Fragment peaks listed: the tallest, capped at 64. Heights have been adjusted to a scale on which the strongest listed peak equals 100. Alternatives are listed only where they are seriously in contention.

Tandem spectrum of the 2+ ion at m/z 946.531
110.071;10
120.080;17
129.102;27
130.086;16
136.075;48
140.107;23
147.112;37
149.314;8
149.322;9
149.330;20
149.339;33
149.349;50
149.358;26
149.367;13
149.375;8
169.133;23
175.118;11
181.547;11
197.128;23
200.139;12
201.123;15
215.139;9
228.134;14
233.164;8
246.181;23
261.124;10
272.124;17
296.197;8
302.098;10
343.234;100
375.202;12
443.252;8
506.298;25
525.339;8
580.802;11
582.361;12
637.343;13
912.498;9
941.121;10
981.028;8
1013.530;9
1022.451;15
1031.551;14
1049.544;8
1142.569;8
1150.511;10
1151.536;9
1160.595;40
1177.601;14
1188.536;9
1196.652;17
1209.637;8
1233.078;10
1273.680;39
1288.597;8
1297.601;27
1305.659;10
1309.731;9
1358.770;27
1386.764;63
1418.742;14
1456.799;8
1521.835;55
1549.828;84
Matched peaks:
147.11 → y1
246.18 → y2
343.23 → y3
506.30 → y4
1031.55 → b9
1160.60 → b10
580.80 → b10++
1273.68 → b11
637.34 → b11++
1386.76 → b12
1549.83 → b13
129.10 → y1-H2O
130.09 → y1-NH3
233.16 → a2
1358.77 → a12
1521.84 → a13
169.13 → internal PV-CO
197.13 → internal PV
215.14 → internal LT
261.12 → internal YP
120.08 → imm F
136.08 → imm Y
Matches:
- FLGLTERDVELLYPVK [90%]
Formula: C89H142N20O25
Theoretical neutral mass: 1891.0455 Da
Intensity explained: 56%
Bonds covered: 7 of 15
Neutral mass: 1891.047 Da
Residues the ladder does not order: F1-V9

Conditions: Organisms in this study: Escherichia coli and Homo sapiens. Protein cleavage by trypsin. Acquisition details: instrument Orbitrap Eclipse, fragmentation HCD.